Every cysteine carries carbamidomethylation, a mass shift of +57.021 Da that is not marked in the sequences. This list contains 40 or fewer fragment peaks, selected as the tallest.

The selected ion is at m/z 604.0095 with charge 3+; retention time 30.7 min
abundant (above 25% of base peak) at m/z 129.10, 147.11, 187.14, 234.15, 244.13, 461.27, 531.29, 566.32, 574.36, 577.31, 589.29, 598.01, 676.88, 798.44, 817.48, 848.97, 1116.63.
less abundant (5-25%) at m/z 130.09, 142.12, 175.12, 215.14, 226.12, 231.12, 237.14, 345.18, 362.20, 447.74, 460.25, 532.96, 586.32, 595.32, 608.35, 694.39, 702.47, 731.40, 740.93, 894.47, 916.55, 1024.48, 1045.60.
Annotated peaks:
147.11: y1 +K
234.15: y2 +S
362.20: y3 +Q
461.27: y4 +V
574.36: y5 +L
817.48: y7 +DK
916.55: y8 +V
1116.63: y10 +AE
608.35: y11++ +V
676.88: y12++ +H
740.93: y13++ +K
798.44: y14++ +D
848.97: y15++ +T
566.32: y15+++
215.14: b2 +LT
595.32: b5 +DKH
694.39: b6 +V
894.47: b8 +AE
447.74: b8++
129.10: y1-H2O
130.09: y1-NH3
345.18: y3-NH3
577.31: b5-H2O
187.14: a2
598.01: precursor-H2O+++
237.14: int(HV)
244.13: int(DK)
Ranking:
  LTDKHVAEVDKLVQSK, 0.99
Mods: none
Chemical formula: C79H136N22O26
Calculated monoisotopic mass: 1808.9996 Da
Bond coverage: 13 of 15
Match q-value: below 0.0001
Source protein: Ribosome-recycling factor (frr, A0AAW3N901)
Location: 164-179
Precursor neutral mass: 1809.007 Da
Stretches of unproven order: A7-E8, D10-K11

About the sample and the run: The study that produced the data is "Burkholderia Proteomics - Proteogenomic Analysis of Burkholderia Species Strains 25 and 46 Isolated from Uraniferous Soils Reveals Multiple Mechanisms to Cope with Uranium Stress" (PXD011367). Material from Burkholderia sp. H5.7(2011) was analysed. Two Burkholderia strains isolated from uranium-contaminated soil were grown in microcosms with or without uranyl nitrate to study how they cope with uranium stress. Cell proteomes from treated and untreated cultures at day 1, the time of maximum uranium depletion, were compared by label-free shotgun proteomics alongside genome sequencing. Experimental condition: strain: SRS-46; genome: SAMN08567954; material: cells; treatment: uranyl nitrate; dose: 1000 µM uranium; time: 1 day; medium: 4 M medium with 0.04% yeast extract. Peptides were generated by digestion with trypsin. Tandem mass spectra were obtained on Q Exactive.